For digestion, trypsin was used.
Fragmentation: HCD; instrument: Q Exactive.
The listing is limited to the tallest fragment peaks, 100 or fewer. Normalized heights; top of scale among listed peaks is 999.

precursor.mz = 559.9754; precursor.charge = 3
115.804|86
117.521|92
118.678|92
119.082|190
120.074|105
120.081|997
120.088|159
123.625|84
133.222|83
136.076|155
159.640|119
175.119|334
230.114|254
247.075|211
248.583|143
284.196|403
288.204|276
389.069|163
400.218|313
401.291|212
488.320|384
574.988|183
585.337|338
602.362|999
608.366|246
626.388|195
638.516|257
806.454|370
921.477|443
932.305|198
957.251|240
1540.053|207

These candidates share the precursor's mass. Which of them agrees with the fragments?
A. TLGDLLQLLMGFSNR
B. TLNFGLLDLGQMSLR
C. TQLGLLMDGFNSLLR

Choose C, TQLGLLMDGFNSLLR. In terms of matched b and y ions, the counts are 1 for A, 2 for B and 10 for C.

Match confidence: 99%
Peak annotations:
y1 175.119
y2 288.204
y3 401.291
y4 488.320
y5 602.362
y7 806.454
y8 921.477
b2 230.114
b4 400.218
b6 626.388
y5-NH3 585.337
internal MD 247.075
internal LGL 284.196
imm F 120.081